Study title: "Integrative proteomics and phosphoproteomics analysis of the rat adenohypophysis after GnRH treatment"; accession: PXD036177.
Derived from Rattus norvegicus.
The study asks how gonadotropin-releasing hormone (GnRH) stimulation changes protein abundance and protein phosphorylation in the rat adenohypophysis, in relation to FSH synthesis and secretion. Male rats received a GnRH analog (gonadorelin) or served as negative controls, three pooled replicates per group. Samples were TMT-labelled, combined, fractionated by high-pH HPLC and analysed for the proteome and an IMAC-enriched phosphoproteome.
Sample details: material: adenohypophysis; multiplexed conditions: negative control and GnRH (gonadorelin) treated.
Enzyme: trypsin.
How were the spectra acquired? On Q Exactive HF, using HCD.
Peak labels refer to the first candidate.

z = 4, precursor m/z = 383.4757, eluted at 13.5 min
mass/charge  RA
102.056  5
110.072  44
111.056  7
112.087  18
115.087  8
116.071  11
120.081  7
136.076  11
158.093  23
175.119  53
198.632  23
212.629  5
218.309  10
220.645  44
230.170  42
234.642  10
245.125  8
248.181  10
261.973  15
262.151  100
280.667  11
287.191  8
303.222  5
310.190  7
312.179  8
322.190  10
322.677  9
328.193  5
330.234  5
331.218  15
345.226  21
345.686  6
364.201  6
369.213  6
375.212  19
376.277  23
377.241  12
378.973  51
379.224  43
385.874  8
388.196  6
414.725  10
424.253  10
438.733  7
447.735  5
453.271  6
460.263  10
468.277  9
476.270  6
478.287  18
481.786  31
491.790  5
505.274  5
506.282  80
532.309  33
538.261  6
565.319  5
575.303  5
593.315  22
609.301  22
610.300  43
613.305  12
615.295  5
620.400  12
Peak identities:
m/z 102.06: E immonium
m/z 110.07: H immonium
m/z 112.09: R-NH3 immonium
m/z 120.08: F immonium
m/z 230.17: tag ion
m/z 234.64: b2++
m/z 303.22: a1
m/z 331.22: b1
m/z 376.28: y1
m/z 378.97: precursor-H2O++++
m/z 379.22: precursor-H2O++++ 13C
m/z 385.87: b8+++
m/z 447.74: b6-NH3++
m/z 453.27: y5++
m/z 468.28: b2
m/z 481.79: y6++
m/z 532.31: y7++
m/z 620.40: y3
Proposed sequence: [TMT6plex]-THTGERPFK[TMT6plex]
Est. probability: 0.85
Other possibilities: [TMT6plex]-THTGEK[TMT6plex]PFR, probability 0.10
Different peptides fit this precursor.
Mods: a TMT 6/10/11-plex tag on the N-terminus and a TMT 6/10/11-plex tag on K9
Theoretical neutral mass: 1529.8720 Da
Precursor error: +1.1 ppm
Share of listed intensity explained: 33%
Backbone bonds with an ion: 6 of 8
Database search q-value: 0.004